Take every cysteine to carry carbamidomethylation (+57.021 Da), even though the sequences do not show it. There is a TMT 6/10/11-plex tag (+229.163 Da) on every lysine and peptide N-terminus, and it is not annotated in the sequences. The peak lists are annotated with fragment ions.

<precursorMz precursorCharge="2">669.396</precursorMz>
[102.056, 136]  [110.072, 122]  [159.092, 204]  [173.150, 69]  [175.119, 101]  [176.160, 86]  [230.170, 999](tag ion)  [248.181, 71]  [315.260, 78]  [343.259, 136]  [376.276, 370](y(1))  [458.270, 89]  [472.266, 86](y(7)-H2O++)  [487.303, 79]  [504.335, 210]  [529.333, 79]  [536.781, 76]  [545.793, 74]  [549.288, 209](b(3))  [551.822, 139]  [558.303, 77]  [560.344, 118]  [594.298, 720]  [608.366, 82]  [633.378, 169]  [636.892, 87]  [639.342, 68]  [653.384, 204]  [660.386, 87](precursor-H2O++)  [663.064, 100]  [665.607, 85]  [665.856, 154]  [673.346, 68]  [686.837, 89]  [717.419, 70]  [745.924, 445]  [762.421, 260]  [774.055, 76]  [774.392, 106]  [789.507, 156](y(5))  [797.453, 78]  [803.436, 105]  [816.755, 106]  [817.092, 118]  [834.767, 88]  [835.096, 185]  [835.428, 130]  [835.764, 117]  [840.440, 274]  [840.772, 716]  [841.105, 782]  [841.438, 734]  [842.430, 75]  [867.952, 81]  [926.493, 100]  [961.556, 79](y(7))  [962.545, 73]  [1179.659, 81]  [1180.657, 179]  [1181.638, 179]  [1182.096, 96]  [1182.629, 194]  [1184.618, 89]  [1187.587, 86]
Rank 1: FGDAIQTK
Posterior probability: 80%
Competing matches: FGDAITQK, 10%
The order of two neighbouring residues is in doubt.
Observed mass: 1336.777 Da

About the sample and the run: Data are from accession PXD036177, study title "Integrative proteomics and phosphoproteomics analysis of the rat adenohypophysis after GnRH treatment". Source species: Rattus norvegicus. The proteins had been digested by trypsin. Data were collected with HCD fragmentation on Q Exactive HF.